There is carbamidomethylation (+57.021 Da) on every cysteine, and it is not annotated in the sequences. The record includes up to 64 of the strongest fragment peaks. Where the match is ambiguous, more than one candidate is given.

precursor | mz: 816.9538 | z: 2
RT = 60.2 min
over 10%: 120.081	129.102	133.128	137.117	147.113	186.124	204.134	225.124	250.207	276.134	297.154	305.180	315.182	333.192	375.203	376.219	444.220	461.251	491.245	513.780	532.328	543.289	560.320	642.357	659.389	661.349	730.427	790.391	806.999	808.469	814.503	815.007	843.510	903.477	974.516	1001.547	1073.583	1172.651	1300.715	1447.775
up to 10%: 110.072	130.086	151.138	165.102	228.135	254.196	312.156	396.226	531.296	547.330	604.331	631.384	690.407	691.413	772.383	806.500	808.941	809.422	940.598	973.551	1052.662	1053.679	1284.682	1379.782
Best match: GKFQVVAIEGLDATGK
Confidence in the match: very strong, 99%
Theoretical neutral mass: 1631.8883 Da
Matched intensity: 74%
Residues the ladder does not order: G1-K2
Identified fragments: y1+ +K = 147.113; y2+ +G = 204.134; y3+ +T = 305.180; y4+ +A = 376.219; y5+ +D = 491.245; y6+ +L = 604.331; y7+ +G = 661.349; y8+ +E = 790.391; y9+ +I = 903.477; y10+ +A = 974.516; y11+ +V = 1073.583; y12+ +V = 1172.651; y13+ +Q = 1300.715; y14+ +F = 1447.775; b2+ +GK = 186.124; b3+ +F = 333.192; b4+ +Q = 461.251; b5+ +V = 560.320; b6+ +V = 659.389; b7+ +A = 730.427; b8+ +I = 843.510; y1-H2O+ = 129.102; y1-NH3+ = 130.086; y8-H2O+ = 772.383; b3-H2O+ = 315.182; b4-NH3+ = 444.220; b5-NH3+ = 543.289; b6-NH3+ = 642.357; a5+ = 532.328; QV internal = 228.135; FQ internal = 276.134; FQV internal = 375.203; F immonium = 120.081

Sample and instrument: The sample comes from Homo sapiens. Recorded for this sample: extract: whole proteome; method: triplex SILAC (light/medium/heavy), basic reversed-phase fractionation, Q Exactive; silac mix: light DMSO, medium lenalidomide 1 uM, heavy lenalidomide 10 uM; fraction: 09. Cleavage enzyme: trypsin. Precursors were fragmented using HCD.